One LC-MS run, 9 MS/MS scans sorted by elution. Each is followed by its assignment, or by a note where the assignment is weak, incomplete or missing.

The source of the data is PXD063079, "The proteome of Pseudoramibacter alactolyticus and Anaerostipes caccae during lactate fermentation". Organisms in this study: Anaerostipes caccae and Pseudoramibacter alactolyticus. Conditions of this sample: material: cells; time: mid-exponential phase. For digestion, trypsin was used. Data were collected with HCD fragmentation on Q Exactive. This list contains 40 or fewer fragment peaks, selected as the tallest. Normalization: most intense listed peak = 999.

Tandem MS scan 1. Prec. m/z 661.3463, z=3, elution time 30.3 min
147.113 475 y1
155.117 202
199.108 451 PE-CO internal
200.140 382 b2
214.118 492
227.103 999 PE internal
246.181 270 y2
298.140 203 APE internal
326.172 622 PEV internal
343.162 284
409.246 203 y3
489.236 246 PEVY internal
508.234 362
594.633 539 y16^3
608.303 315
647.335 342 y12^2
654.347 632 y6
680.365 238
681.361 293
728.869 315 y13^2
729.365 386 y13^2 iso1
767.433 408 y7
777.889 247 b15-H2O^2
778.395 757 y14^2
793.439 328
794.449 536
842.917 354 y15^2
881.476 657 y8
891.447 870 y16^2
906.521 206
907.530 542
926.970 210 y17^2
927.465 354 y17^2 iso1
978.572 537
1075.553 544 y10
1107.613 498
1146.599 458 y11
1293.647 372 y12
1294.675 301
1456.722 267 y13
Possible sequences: {"KAPEVYFAGHNISGTYVK isolated at M+1": 0.99}

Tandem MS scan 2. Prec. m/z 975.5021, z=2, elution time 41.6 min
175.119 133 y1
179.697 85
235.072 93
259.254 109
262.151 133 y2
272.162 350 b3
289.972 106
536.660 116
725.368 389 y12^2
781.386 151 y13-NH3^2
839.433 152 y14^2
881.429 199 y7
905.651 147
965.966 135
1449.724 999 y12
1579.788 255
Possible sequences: {"TGIVEPDEKVVEYVESR isolated at M+1": 0.90}

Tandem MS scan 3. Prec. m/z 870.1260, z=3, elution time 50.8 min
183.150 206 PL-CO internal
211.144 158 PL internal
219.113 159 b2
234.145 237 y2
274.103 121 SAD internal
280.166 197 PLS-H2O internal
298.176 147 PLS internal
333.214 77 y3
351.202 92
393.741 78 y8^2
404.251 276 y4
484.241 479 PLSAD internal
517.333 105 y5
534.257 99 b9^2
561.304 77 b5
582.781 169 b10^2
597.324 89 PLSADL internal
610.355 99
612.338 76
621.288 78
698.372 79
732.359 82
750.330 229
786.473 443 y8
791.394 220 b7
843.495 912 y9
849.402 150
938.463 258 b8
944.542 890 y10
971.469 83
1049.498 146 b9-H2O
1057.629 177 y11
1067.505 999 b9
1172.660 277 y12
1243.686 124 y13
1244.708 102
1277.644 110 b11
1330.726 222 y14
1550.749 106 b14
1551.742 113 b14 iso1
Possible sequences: {"FAVKDTEFEPLSADLTGPTAIAVSK isolated at M+1": 0.99}

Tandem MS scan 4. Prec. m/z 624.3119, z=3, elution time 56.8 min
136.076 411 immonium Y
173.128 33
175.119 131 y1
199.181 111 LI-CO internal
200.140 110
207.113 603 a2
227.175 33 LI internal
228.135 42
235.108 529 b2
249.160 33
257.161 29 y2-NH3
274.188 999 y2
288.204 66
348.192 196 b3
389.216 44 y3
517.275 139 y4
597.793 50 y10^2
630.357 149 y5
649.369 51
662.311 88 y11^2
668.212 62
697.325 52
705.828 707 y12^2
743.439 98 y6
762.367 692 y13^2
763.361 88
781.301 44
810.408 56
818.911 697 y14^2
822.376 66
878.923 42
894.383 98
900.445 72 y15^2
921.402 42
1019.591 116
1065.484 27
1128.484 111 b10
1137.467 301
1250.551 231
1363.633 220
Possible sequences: {"AYLISEEANDLLQDVR with a sodium ion in place of a proton (+21.982 Da); the site is not settled": 0.90}

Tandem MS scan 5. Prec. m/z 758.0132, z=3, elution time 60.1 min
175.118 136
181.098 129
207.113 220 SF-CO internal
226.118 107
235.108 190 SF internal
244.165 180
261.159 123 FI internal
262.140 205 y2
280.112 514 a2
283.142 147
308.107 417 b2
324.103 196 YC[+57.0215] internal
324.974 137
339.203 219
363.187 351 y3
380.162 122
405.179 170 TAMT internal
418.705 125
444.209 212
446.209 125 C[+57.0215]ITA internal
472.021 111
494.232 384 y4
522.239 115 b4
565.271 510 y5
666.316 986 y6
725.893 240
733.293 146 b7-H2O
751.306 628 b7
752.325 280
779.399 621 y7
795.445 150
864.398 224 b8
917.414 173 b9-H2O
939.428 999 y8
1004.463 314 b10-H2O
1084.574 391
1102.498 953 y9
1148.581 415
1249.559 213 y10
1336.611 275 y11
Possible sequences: {"C[+57.0215]FITN[+0.9840]GGIASFYC[+57.0215]ITAMTDK isolated at M+1": 0.90}

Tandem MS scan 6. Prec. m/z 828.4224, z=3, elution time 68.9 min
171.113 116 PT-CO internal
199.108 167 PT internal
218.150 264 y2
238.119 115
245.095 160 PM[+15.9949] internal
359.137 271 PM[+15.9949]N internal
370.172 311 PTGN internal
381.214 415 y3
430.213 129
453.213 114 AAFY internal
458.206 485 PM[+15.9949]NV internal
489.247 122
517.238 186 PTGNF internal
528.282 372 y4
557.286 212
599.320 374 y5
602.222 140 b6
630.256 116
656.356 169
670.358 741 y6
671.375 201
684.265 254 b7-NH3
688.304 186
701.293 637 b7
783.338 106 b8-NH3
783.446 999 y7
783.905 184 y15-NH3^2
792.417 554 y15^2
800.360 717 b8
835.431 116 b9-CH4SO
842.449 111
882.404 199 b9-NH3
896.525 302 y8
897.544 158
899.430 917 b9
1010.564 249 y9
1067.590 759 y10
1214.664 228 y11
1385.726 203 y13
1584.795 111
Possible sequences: {"AGDPM[+15.9949]NVVVPTGNFGNILAAFYAK isolated at M+1": 0.90, "AGDP[+15.9949]MNVVVPTGNFGNILAAFYAK isolated at M+1": 0.05}

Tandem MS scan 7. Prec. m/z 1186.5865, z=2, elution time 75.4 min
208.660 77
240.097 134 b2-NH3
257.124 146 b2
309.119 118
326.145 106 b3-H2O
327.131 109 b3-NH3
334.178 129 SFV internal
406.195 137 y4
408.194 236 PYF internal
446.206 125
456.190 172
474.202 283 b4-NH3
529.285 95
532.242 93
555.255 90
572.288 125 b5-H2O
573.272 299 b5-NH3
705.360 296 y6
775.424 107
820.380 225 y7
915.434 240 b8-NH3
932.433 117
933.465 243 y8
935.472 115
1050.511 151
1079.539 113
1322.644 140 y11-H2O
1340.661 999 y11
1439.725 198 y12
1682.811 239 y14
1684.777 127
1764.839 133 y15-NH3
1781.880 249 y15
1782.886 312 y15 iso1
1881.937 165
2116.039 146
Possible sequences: {"QQSFVVNEVPYFIDWIDGSK isolated at M+1": 0.90}

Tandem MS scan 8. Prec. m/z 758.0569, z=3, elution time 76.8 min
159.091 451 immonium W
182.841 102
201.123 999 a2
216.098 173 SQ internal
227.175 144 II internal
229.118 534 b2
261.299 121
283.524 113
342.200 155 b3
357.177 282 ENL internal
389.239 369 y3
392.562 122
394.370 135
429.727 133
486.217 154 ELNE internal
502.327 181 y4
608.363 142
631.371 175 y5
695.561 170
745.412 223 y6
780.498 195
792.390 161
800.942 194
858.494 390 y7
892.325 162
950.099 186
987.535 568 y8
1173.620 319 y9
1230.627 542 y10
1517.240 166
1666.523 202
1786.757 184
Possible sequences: {"DIISQGAENLGWELNELLEK isolated at M+1": 0.95}

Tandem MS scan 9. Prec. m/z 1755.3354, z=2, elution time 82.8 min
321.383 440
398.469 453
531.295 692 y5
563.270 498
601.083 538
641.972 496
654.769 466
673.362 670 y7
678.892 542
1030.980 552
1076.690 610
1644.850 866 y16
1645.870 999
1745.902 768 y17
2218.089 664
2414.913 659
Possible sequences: {"LAC[+57.0215]SPDDTLGNM[+15.9949]PFEVTPEDVYAAIIAADALGR isolated at M+1": 0.35, "LAC[+57.0215]SPDDTLGN[+0.9840]M[+15.9949]PFEVTPEDVYAAIIAADALGR": 0.20}